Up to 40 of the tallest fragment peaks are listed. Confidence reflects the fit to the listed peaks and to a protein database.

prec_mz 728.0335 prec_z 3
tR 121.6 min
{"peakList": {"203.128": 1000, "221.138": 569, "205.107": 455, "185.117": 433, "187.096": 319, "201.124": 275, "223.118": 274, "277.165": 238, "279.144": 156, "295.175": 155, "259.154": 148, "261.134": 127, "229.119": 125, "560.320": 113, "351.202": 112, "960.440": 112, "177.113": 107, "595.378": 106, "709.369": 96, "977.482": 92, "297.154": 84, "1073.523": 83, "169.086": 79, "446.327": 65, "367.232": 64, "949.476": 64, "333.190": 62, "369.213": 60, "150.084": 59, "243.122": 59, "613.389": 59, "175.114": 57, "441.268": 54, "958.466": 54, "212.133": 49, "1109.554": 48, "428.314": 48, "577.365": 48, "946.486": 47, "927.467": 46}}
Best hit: DLTDYLM[Oxidation]KILTERGYSFT, 60% or something unlisted, 40%
Observed mass: 2181.079 Da
Peak annotations: 201.124 a2, 229.119 b2, 960.440 y8, 977.482 y16^2, 1073.523 y9, 949.476 b16-H2O^2, 958.466 b16^2, 1109.554 b9

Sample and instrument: The sample was sourced from Homo sapiens. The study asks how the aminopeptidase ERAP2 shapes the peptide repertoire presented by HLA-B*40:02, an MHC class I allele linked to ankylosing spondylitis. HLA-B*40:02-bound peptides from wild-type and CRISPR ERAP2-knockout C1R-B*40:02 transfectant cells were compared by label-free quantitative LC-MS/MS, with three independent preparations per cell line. The peptides were analyzed without enzymatic digestion. Precursors were fragmented using HCD; instrument: Q Exactive.